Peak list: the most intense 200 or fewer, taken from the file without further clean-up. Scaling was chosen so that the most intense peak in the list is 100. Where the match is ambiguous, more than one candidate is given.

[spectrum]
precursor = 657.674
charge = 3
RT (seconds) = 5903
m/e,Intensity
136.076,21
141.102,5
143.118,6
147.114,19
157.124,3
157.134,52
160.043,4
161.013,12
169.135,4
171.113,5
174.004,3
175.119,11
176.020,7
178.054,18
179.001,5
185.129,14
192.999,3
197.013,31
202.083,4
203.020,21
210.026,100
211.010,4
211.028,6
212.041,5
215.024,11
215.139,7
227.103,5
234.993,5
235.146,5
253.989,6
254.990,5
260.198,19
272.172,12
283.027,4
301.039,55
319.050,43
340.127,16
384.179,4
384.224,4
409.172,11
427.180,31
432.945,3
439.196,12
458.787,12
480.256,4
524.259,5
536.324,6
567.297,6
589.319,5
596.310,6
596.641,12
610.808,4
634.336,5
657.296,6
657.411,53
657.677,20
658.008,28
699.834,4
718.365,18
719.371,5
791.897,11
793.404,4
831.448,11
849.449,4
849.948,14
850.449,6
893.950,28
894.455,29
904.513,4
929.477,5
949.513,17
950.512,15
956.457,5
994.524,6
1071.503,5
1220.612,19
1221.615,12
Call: AISDHVKPEYIEEAELK
Estimated confidence: 99%
Alternatives: none close
PTMs: none | Monoisotopic mass: 1969.9997 Da | Matched intensity: 34% | Neutral mass: 1970.000 Da
Ion assignments: 136.076: immonium Y | 147.114: y1 | 157.134: a2 | 185.129: b2 | 260.198: y2 | 340.127: int(SDH) | 439.196: int(SDHV) | 480.256: b9-H2O(2+) | 589.319: y5 | 610.808: y10(2+) | 657.677: prec(3+) | 658.008: prec(3+) isotope | 718.365: y6 | 719.371: y6 isotope | 791.897: b14(2+) | 831.448: y7 | 893.950: y15(2+) | 894.455: y15(2+) isotope | 1220.612: y10 | 1221.615: y10 isotope

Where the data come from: The peptides come from proteins digested with trypsin. The instrument in this experiment was Q Exactive.